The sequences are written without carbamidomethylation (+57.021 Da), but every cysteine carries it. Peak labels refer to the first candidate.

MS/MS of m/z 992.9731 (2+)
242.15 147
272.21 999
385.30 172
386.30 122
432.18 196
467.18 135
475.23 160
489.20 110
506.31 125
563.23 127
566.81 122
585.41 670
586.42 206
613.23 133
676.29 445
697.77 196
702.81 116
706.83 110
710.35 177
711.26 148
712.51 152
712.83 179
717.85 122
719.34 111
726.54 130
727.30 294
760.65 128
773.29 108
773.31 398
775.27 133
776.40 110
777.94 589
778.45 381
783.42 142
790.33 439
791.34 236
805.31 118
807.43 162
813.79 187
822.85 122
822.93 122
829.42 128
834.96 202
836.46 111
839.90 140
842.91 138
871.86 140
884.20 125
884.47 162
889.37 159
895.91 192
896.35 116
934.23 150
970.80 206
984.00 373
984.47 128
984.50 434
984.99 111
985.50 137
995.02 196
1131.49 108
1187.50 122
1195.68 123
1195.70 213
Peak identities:
| m/z | ion |
|---|---|
| 272.21 | y2 +PR |
| 385.30 | y3 +I |
| 585.41 | y5 +SL |
| 1195.70 | y11 |
| 834.96 | y15^2 |
| 432.18 | b4 |
| 676.29 | b6 +PF |
| 790.33 | b7 +N |
| 1187.50 | b11 |
| 773.31 | b7-NH3 |
| 984.00 | prec-H2O^2 |
| 586.42 | y5+i |
| 791.34 | b7+i |
Ranking:
* NSDDPFNPNEGNVSLIPR [near certain, 99%]
Chemical formula: C84H129N25O31 | Mass error: +1.5 ppm | Cleavages seen: 8 of 17 | Observed mass: 1983.932 Da | Residues the ladder does not order: N1-D3, P5-F6, P8-G11, N12-V13, S14-L15, P17-R18

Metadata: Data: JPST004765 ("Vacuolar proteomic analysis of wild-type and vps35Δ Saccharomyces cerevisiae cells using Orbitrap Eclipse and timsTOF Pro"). Sample organism: Saccharomyces cerevisiae. Conditions of this sample: strain: BY4741; material: isolated vacuoles; genotype: vps35 deletion; time: stationary phase. Proteolysis: trypsin. Fragments were measured at unit resolution, so match them within 0.5 m/z.